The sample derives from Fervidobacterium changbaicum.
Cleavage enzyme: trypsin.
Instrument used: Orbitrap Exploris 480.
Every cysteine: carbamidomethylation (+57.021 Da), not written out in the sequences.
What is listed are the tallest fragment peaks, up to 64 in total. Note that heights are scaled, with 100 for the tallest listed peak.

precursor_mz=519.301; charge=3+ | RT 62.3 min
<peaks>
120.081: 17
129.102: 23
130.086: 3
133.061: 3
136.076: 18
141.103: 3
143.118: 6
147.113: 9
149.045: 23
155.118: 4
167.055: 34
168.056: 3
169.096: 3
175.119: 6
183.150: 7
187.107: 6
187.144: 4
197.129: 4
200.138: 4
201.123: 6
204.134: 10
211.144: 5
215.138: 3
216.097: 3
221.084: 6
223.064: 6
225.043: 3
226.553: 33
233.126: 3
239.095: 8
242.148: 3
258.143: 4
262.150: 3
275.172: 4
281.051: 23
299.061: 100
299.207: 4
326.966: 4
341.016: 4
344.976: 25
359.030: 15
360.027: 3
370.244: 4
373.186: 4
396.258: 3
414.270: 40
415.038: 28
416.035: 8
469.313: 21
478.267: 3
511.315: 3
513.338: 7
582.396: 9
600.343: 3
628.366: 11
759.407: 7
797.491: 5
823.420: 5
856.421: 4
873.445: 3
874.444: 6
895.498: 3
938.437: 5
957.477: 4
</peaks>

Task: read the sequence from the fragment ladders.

The precursor, m/z 519.301 with charge state 3+, has neutral mass 1554.881 Da.

The y-ion series, read from the C-terminus, with a start of 19.018 (water plus a proton):
y1 147.113: +128.095 = K
y2 204.134: +57.021 = G
y4 414.270: +210.136 = tentatively L/I + P, order unknown
y5 513.338: +99.068 = V
y6 628.366: +115.028 = D
y7 759.407: +131.041 = M
y8 873.445: +114.038 = N
From: last y ion; to: whole peptide (MH+); difference: 682.44 = a gap, left open

b ladder, starting at 1.007 for a proton, read from the N-terminus:
b2 200.138: +199.131 = tentatively A + K, order unknown
b3 299.207: +99.069 = V
b4 370.244: +71.037 = A
b5 469.313: +99.069 = V
b6 582.396: +113.083 = L/I
b8 797.491: +215.095 = tentatively N + T, or Q + S, order unknown

Given the precursor mass, the b ion at 582.396 and the y ion at 873.445 break bonds that are 101.05 apart: T

Reading, N- to C-terminus: <199.131>VAVLTNMDV<210.136>GK (unresolved stretches are given as masses). Leu and Ile weigh the same, so both are written L.

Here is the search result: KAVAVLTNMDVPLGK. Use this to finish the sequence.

199.131 Da is KA, whose residues add up to 199.132.
210.136 Da is PL, whose residues add up to 210.137.
Its calculated mass is 1554.880 Da, and the precursor gives 1554.881.

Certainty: 99%
Annotation:
ion	m/z
y1-H2O	129.102
y1-NH3	130.086
b3-H2O 2+	141.103
y1	147.113
y2-NH3	187.107
b2	200.138
y2	204.134
AVA internal	242.148
b3	299.207
b4	370.244
y4-H2O	396.258
y4	414.270
b5	469.313
y5	513.338
b6	582.396
y6	628.366
y7	759.407
b8	797.491
y8-NH3	856.421
y8	873.445
y9-NH3	957.477